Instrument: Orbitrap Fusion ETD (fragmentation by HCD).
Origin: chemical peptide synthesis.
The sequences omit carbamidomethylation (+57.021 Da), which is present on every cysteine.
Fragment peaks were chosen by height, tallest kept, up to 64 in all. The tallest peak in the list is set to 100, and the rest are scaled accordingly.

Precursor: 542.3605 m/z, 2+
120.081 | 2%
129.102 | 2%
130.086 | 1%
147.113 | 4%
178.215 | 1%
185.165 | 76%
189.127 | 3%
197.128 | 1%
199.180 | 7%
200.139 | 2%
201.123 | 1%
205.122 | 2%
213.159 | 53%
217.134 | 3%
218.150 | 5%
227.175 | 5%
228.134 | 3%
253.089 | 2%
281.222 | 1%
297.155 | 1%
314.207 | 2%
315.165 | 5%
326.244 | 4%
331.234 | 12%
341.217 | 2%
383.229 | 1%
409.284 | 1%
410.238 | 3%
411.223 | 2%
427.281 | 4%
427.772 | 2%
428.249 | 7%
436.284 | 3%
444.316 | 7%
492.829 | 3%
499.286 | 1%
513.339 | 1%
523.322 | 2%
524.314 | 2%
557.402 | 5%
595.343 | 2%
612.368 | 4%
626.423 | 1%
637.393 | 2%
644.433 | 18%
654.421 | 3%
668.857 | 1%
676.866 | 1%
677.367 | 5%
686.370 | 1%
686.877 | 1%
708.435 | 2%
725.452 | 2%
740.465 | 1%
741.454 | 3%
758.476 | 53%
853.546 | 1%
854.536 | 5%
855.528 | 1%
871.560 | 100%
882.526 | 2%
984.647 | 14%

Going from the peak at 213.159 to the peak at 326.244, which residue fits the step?
The step is 113.085; leucine or isoleucine (L/I) has residue mass 113.084 and matches it.

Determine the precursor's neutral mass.
It is 1082.706 Da, since (m/z − 1.00728) × 2 gives that value.

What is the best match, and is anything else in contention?
VLLNSLILAK 99%

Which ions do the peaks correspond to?
129.102 (y1-H2O); 130.086 (y1-NH3); 147.113 (y1); 185.165 (a2); 199.180 (LL-CO internal); 200.139 (y2-H2O); 201.123 (y2-NH3); 213.159 (b2); 218.150 (y2); 227.175 (LL internal); 228.134 (LN internal); 297.155 (LNS-H2O internal); 314.207 (y3-NH3); 315.165 (LNS internal); 326.244 (b3); 331.234 (y3); 341.217 (LLN internal); 427.772 (y8-NH3²⁺); 428.249 (LLNS internal); 436.284 (y8²⁺); 444.316 (y4); 492.829 (y9²⁺); 557.402 (y5); 626.423 (y6-H2O); 644.433 (y6); 740.465 (y7-H2O); 741.454 (y7-NH3); 758.476 (y7); 853.546 (y8-H2O); 854.536 (y8-NH3); 855.528 (y8-NH3 13C); 871.560 (y8); 984.647 (y9)

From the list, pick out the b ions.
b2 and b3.

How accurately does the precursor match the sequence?
Calculation gives m/z 542.3604, hence an error of +0.1 ppm.

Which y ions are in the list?
y1, y2, y3, y4, y5, y6, y7, y8 and y9.